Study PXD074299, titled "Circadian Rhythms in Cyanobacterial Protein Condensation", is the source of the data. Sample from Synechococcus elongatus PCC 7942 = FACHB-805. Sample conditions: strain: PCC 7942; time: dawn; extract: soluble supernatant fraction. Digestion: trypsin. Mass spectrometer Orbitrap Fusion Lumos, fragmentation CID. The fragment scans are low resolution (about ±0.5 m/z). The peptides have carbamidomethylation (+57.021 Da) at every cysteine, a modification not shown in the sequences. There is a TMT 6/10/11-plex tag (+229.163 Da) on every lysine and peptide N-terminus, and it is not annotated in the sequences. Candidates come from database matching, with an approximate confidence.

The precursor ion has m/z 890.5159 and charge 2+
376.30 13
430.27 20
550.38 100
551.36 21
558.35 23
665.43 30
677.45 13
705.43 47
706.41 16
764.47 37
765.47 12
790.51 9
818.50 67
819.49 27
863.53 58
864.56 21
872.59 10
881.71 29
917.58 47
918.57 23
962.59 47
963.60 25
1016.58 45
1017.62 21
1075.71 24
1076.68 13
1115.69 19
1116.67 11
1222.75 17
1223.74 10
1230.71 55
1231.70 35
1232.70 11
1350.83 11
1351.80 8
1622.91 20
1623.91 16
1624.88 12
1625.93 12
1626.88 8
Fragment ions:
- y1+, 376.30
- b2+, 430.27
- y3+, 550.38
- y3+ M+1, 551.36
- b3+, 558.35
- y4+, 665.43
- a4+, 677.45
- b4+, 705.43
- b4+ M+1, 706.41
- y5+, 764.47
- y5+ M+1, 765.47
- a5+, 790.51
- b5+, 818.50
- b5+ M+1, 819.49
- y6+, 863.53
- y6+ M+1, 864.56
- p-H2O++, 881.71
- b6+, 917.58
- b6+ M+1, 918.57
- y7+, 962.59
- y7+ M+1, 963.60
- b7+, 1016.58
- b7+ M+1, 1017.62
- y8+, 1075.71
- y8+ M+1, 1076.68
- b8+, 1115.69
- b8+ M+1, 1116.67
- y9+, 1222.75
- y9+ M+1, 1223.74
- b9+, 1230.71
- b9+ M+1, 1231.70
- y10+, 1350.83
- y10+ M+1, 1351.80
Likeliest peptide: AEQFIVVVDSSK
ID confidence: 99%
Modifications: only the fixed ones
Monoisotopic mass: 1779.0184 Da
Intensity explained: 92%
Bond coverage: 9 of 11
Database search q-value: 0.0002